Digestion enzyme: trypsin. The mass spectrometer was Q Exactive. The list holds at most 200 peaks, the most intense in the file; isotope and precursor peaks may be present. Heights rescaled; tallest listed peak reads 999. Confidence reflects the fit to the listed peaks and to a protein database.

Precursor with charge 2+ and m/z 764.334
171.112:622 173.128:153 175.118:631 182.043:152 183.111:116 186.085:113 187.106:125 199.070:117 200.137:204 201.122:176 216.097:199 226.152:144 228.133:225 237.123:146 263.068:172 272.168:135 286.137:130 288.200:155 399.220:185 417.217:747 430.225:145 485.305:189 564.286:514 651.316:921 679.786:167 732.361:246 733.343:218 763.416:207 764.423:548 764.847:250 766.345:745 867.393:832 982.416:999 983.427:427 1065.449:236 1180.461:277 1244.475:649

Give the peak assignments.
175.118: y1, 417.217: y4, 564.286: y5, 651.316: y6, 766.345: y7, 867.393: y8, 982.416: y9, 1244.475: y11, 171.112: b2, 399.220: b4, 1065.449: y10-CH4SO, 186.085: internal-GQ, 263.068: internal-DM(+15.99), 286.137: internal-GLD, 983.427: y9 M+1

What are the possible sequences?
IGLDM(+15.99)DTDSFGGQR (confidence 0.90)

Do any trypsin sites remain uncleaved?
Missed sites: 0.

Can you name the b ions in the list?
b2 and b4.